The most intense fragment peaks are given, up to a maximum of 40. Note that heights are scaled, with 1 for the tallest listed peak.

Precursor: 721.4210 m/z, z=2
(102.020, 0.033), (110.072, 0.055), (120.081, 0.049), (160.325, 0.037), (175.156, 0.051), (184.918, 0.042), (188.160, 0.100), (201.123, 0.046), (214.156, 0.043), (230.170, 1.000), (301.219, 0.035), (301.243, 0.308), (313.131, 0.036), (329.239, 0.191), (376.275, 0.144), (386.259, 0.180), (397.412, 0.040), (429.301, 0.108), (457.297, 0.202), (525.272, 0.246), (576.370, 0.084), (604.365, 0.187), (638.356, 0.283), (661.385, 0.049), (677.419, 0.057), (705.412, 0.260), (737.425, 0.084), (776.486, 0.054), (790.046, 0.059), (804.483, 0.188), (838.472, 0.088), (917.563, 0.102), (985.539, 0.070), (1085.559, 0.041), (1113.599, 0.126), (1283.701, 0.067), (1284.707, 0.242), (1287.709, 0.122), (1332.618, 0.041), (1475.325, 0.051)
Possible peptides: {"(tmt)-VGAFTVIC(mmts)K(tmt)": 0.99}
PTMs: a TMT 6/10/11-plex tag on the N-terminus, methylthio (MMTS) blocking on C8 and a TMT 6/10/11-plex tag on K9
Precursor mass error: +2.5 ppm
Intensity explained: 78%
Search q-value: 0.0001
Precursor neutral mass: 1440.827 Da
Ions assigned:
- 120.081: immonium F
- 201.123: int. TV
- 230.170: intact tag
- 301.243: a1
- 329.239: b1
- 376.275: y1
- 386.259: b2
- 429.301: a3
- 457.297: b3
- 525.272: y2
- 576.370: a4
- 604.365: b4
- 638.356: y3
- 677.419: a5
- 705.412: b5
- 737.425: y4
- 776.486: a6
- 804.483: b6
- 838.472: y5
- 917.563: b7
- 985.539: y6
- 1113.599: y8

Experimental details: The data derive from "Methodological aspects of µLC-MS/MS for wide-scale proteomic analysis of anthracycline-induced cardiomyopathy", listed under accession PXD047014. The sample derives from Oryctolagus cuniculus. Experimental condition: strain: New Zealand White; material: left ventricular myocardium; tmt channels: daunorubicin-treated and saline control, 3 animals each. Cleaved with trypsin. Tandem mass spectra were obtained on Q Exactive by means of HCD fragmentation.